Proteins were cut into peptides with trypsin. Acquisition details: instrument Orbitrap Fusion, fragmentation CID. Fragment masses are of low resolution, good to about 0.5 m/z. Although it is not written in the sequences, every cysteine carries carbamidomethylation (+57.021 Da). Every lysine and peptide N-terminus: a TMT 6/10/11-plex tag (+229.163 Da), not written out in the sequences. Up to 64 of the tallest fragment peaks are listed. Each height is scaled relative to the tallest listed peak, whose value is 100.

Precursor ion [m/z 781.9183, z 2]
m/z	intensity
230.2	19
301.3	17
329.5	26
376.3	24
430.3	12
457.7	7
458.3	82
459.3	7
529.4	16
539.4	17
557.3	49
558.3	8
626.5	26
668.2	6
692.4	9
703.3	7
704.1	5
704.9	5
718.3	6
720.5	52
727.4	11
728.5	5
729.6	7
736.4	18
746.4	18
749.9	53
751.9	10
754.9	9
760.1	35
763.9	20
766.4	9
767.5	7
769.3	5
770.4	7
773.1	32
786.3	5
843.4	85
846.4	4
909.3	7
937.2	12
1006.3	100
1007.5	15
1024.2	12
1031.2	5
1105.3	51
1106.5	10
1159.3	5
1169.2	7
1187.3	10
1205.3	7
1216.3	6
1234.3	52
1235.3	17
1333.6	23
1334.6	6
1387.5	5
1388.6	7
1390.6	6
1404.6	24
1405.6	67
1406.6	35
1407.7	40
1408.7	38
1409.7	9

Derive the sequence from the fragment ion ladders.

A neutral mass of 1561.822 Da follows from the precursor at m/z 781.9183 with charge 2+.

y series, read from the C-terminus, beginning at water plus a proton (19.018):
y1 376.3: +357.3 = K(+229.16)
y3 626.5: +250.2 = a gap (could be H + L/I, or S + Y, in either order)
y4 786.3: +159.8 = C(+57.02)
y5 843.4: +57.1 = G
y6 1006.3: +162.9 = Y
y7 1105.3: +99.0 = V
y8 1234.3: +129.0 = E
From the last y ion up to MH+: 328.5 = V with the terminal +229.16

Take a proton (1.007) as the start and read the b series from the N-terminus:
b1 329.5: +328.5 = V with the terminal +229.16
b2 458.3: +128.8 = E
b3 557.3: +99.0 = V
b4 720.5: +163.2 = Y

Together the steps give VEVYGC{250.2}K, with each open stretch written as its mass.

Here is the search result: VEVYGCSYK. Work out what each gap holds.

- SY: calculated 250.095, observed 250.2
The peptide's calculated mass is 1561.822 Da.

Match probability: 0.99
Peak assignments:
mz,ion
1006.3,y6
843.4,y5
458.3,b2
720.5,b4
1234.3,y8
1105.3,y7
557.3,b3
773.1,p-H2O^2
329.5,b1
626.5,y3
376.3,y1
1235.3,y8 M+1
539.4,y2 or b3-H2O
301.3,a1
529.4,a3
1007.5,y6 M+1
430.3,a2
692.4,a4
558.3,b3 M+1
459.3,b2 M+1
769.3,y4-NH3
786.3,y4